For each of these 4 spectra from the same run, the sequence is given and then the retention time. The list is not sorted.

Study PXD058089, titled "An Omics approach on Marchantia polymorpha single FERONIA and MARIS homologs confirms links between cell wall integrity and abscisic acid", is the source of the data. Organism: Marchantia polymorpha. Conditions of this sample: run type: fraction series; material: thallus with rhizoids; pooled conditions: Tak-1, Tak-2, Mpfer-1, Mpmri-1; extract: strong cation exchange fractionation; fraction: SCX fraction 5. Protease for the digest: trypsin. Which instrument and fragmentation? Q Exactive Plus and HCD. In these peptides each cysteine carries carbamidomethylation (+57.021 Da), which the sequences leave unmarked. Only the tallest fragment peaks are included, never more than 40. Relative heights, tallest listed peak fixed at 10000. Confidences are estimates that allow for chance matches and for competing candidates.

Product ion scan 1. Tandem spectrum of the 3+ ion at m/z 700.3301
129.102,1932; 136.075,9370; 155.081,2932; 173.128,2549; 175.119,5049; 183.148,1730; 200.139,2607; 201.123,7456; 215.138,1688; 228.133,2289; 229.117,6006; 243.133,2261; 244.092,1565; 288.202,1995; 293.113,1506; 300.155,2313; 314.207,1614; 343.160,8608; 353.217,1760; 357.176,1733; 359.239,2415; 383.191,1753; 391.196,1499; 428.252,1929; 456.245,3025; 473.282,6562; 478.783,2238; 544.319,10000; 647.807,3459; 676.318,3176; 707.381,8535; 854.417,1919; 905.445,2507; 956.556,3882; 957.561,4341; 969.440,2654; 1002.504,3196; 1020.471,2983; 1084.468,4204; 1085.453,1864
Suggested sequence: VENLYEGPLDDM[Oxidation]YANAIR
Probability: 99%
Next best: none
Labelled peaks: 175.119: y1 +R | 288.202: y2 +I | 359.239: y3 +A | 473.282: y4 +N | 544.319: y5 +A | 707.381: y6 +Y | 854.417: y7 +M[Oxidation] | 969.440: y8 +D | 1084.468: y9 +D | 647.807: y11++ +PL | 676.318: y12++ +G | 229.117: b2 +VE | 343.160: b3 +N | 456.245: b4 +L | 905.445: y8-CH4SO | 1020.471: y9-CH4SO | 201.123: a2 | 428.252: a4 | 155.081: int GP | 200.139: int NL-CO | 228.133: int NL | 244.092: int EN | 293.113: int YE | 357.176: int ENL | 383.191: int GPLD | 391.196: int NLY | 136.075: Imm-Y
Recorded at 80.9 min

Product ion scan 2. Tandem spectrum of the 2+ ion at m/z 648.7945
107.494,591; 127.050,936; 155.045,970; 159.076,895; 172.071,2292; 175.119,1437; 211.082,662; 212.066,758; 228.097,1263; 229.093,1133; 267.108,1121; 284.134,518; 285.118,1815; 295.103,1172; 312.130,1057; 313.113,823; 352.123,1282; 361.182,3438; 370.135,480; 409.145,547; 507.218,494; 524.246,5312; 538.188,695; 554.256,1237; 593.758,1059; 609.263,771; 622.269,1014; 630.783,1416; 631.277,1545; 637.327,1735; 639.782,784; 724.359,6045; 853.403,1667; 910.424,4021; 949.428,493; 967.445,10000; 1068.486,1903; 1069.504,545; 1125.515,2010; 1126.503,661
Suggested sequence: GNGTGGESIYGER
Probability: 99%
Next best: none
Labelled peaks: 175.119: y1 +R | 361.182: y3 +GE | 524.246: y4 +Y | 637.327: y5 +I | 724.359: y6 +S | 853.403: y7 +E | 910.424: y8 +G | 967.445: y9 +G | 1068.486: y10 +T | 1125.515: y11 +G | 172.071: b2 +GN | 229.093: b3 +G | 507.218: y4-NH3 | 949.428: y9-H2O | 554.256: y11-H2O++ | 155.045: b2-NH3 | 211.082: b3-H2O | 212.066: b3-NH3 | 312.130: b4-H2O | 313.113: b4-NH3 | 370.135: b5-NH3 | 639.782: parent-H2O++ | 159.076: int GT
Recorded at 30.8 min

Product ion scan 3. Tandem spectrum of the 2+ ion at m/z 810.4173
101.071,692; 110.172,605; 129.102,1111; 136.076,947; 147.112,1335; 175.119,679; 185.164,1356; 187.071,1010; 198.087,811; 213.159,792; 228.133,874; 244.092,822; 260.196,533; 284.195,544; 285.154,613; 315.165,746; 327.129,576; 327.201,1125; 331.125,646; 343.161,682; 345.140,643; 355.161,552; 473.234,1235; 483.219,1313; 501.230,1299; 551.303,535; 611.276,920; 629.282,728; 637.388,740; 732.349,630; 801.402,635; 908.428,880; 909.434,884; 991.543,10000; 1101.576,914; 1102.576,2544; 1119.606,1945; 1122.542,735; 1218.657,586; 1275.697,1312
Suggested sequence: ASGEGVQPQEYTLIK
Probability: 99%
Next best: none
Labelled peaks: 147.112: y1 +K | 260.196: y2 +I | 637.388: y5 +YTL | 991.543: y8 +PQE | 1119.606: y9 +Q | 1218.657: y10 +V | 1275.697: y11 +G | 345.140: b4 | 501.230: b6 +GV | 629.282: b7 +Q | 129.102: y1-H2O | 1101.576: y9-H2O | 1102.576: y9-NH3 | 551.303: y9-H2O++ | 198.087: b3-H2O | 327.129: b4-H2O | 483.219: b6-H2O | 611.276: b7-H2O | 473.234: a6 | 801.402: parent-H2O++ | 187.071: int GE | 228.133: int VQ | 244.092: int GEG | 285.154: int GVQ | 331.125: int SGEG | 343.161: int GEGV | 355.161: int PQE | 101.071: Imm-Q | 136.076: Imm-Y
Recorded at 65.7 min

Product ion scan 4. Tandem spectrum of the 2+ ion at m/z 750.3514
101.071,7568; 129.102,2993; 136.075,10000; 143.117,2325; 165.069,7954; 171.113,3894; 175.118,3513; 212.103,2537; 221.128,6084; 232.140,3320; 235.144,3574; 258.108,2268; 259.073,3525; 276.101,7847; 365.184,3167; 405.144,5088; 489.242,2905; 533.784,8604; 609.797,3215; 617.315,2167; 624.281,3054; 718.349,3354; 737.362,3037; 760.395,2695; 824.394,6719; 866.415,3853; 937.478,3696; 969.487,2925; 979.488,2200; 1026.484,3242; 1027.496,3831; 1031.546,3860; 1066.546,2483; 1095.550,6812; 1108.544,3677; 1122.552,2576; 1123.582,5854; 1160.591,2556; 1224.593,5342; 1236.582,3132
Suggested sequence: M[Oxidation]QEGTLSLMQM[Oxidation]AK
Probability: 95%
Next best: none
Labelled peaks: 365.184: y3 +M[Oxidation]AK | 624.281: y5 +MQ | 737.362: y6 +L | 824.394: y7 +S | 937.478: y8 +L | 1095.550: y10 +GT | 1224.593: y11 +E | 276.101: b2 +M[Oxidation]Q | 405.144: b3 +E | 129.102: y1-H2O | 760.395: y7-CH4SO | 1031.546: y10-CH4SO | 1160.591: y11-CH4SO | 212.103: b2-CH4SO | 259.073: b2-NH3 | 718.349: parent-CH4SO++ | 101.071: Imm-Q
Recorded at 57.7 min